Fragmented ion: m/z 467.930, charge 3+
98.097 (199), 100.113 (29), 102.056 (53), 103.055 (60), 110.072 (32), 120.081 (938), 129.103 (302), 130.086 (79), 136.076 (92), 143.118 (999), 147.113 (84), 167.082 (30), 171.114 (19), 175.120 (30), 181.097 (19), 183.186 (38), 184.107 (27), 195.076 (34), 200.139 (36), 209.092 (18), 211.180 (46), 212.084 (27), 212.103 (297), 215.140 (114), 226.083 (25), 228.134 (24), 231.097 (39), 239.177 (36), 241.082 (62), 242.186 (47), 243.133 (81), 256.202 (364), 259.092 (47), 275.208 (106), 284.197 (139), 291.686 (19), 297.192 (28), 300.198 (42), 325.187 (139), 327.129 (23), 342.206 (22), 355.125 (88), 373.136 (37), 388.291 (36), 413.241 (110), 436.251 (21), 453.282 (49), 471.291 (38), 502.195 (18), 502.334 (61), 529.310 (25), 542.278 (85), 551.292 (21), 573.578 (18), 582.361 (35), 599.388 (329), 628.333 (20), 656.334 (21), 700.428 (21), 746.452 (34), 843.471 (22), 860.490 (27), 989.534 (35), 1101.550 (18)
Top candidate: [Carbamidomethyl]-IIEENFPNIKK
Estimated probability: 70%
Other contenders: [Carbamidomethyl]-IIEENFPNLKK (15%)
Neutral mass: 1400.768 Da
Explained peaks for the leading candidate: 102.056 is E immonium | 120.081 is F immonium | 129.103 is y1-H2O | 130.086 is y1-NH3 | 143.118 is a1 | 147.113 is y1 | 171.114 is b1 | 184.107 is internal PN-CO | 200.139 is internal NI-CO | 212.103 is internal PN | 215.140 is internal IE-CO | 228.134 is internal NI | 231.097 is internal EE-CO | 241.082 is internal EE-H2O | 242.186 is internal IK | 243.133 is internal IE | 256.202 is a2 | 259.092 is internal EE | 275.208 is y2 | 284.197 is b2 | 291.686 is y5-NH3^2+ | 300.198 is y5^2+ | 325.187 is internal PNI | 355.125 is internal EEN-H2O | 373.136 is internal EEN | 388.291 is y3 | 413.241 is b3 | 453.282 is internal PNIK | 502.334 is y4 | 542.278 is b4 | 551.292 is y9-NH3^2+ | 582.361 is y5-NH3 | 599.388 is y5 | 628.333 is b10^2+ | 656.334 is b5 | 746.452 is y6 | 843.471 is y7-NH3 | 860.490 is y7 | 989.534 is y8 | 1101.550 is y9-NH3

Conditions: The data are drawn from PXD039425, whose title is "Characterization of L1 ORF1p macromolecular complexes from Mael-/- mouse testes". The sample was taken from Mus musculus. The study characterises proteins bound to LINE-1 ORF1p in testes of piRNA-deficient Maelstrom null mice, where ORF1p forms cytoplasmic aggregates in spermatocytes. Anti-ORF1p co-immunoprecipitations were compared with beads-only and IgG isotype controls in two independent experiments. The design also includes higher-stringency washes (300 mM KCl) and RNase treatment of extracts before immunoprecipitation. Anti-ORF1p antibody on Dynabeads M-270 Epoxy, testis extracts; beads dissolved in SDS/DTT, in-solution trypsin digestion, desalting; nanoLC (UltiMate 3000, PicoFrit C18, 3-36% acetonitrile) on Q Exactive; Proteome Discoverer SEQUEST, PSM counts. Sample details: strain: C57BL/6; material: testis extract; genotype: Mael knockout; time: 3 months of age; treatment: anti-ORF1p immunoprecipitation; extract: 300 mM KCl wash; rnase treatment: none. Enzyme: trypsin. MS/MS on Q Exactive, fragmentation by HCD.